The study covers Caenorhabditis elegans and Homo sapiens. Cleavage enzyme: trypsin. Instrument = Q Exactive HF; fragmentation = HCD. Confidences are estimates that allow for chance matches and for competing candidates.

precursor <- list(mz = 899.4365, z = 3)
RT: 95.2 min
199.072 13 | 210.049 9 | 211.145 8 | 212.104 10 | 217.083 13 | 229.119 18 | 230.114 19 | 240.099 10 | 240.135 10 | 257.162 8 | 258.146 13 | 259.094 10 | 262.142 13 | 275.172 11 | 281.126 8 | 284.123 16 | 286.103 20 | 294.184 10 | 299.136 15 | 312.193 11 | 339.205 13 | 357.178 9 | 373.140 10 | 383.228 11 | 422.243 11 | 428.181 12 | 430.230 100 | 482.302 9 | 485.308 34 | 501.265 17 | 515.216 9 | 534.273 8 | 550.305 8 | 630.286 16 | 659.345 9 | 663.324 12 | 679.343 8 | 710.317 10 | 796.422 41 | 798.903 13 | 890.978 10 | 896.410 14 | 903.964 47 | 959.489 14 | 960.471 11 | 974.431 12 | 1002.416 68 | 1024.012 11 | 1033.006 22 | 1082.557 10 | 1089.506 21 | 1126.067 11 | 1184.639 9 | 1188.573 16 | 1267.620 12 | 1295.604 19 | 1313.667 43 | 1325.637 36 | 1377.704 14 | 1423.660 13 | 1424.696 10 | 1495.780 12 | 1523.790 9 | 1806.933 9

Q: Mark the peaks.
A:
y2	262.14
y4	430.23
y5	501.27
y7	659.35
y10	960.47
y11	1089.51
y12	1188.57
y13	1325.64
y13²⁺	663.32
y14	1424.70
y16²⁺	798.90
y18	1806.93
y18²⁺	903.96
y20²⁺	1033.01
y21²⁺	1082.56
y22²⁺	1126.07
b3	230.11
y19-H2O²⁺	959.49
y20-H2O²⁺	1024.01
b3-H2O	212.10
b4-H2O	299.14
b5-H2O	428.18
b6-H2O	515.22
internal SE-H2O	199.07
internal PI	211.15
internal SE	217.08
internal VE	229.12
internal AAP	240.14
internal EE	259.09
internal PAD	284.12
internal PIT-H2O	294.18
internal PIT	312.19
internal PITA	383.23
internal PITAV	482.30

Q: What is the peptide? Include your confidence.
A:
#1 AASSESVEEPITAVHVEATESAAPADK (confidence 0.99)

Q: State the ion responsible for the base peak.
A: The annotation at m/z 430.230 is y4, which stands for the last 4 residues (PADK), charge 1+.

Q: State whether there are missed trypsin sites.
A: There are none.

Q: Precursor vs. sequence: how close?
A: The error is +1.9 ppm, given a calculated m/z of 899.4348.